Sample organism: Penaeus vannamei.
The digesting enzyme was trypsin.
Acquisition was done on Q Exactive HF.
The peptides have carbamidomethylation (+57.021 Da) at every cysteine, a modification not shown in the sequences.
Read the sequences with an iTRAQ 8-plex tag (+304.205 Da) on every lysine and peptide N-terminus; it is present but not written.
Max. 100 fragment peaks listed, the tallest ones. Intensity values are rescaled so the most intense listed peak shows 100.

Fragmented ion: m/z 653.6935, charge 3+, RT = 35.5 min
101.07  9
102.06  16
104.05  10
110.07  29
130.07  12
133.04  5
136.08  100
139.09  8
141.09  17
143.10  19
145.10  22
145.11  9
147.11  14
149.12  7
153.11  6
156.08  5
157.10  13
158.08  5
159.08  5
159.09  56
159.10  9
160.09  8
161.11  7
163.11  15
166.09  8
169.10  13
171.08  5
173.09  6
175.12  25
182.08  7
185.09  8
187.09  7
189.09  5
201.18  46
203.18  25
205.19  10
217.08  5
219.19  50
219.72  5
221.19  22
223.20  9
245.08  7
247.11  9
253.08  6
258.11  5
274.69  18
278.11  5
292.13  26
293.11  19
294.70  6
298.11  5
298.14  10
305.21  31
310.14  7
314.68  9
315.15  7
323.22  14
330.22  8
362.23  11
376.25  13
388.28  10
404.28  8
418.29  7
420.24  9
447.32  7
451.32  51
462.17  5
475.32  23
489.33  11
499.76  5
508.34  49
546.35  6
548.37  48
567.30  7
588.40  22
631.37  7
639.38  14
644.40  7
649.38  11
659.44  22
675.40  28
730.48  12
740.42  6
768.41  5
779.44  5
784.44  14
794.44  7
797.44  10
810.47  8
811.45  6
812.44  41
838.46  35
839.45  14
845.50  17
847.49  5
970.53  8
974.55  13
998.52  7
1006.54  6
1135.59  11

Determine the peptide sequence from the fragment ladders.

The precursor at m/z 653.6935 with charge 3+ has a neutral mass of 1958.059 Da.

y ions: C-terminus first, starting mass water plus a proton (19.018):
y1 451.32: +432.30 = K(+304.21)
y2 508.34: +57.02 = G
y3 639.38: +131.04 = M
y4 740.42: +101.04 = T
y5 797.44: +57.02 = G
Mass difference, last y ion to MH+: 1161.63 = a stretch that the mass alone does not identify

The b-ion series, read from the N-terminus, with a start of 1.007 (one proton):
b1 362.23: +361.22 = G with the terminal +304.21
b2 475.32: +113.09 = L/I
b3 588.40: +113.08 = L/I
b4 659.44: +71.04 = A
b5 730.48: +71.04 = A
b6 845.50: +115.02 = D
b7 974.55: +129.05 = E

From b 974.55, y 797.44 and the neutral mass: 188.08 = perhaps S + T (order unknown)

That gives GLLAADE[188.08]GTMGK; these steps do not settle the rest. Read L as L or I.

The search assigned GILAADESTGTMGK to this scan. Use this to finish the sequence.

ST accounts for the 188.08 gap (calc. 188.080).
Calculated mass 1958.060 Da; observed 1958.059 Da.

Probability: 0.99
Peaks accounted for:
451.32 y1
508.34 y2
639.38 y3
740.42 y4
797.44 y5
362.23 b1
475.32 b2
588.40 b3
659.44 b4
730.48 b5
845.50 b6
974.55 b7
779.44 y5-H2O
447.32 a2
102.06 immonium E
104.05 immonium M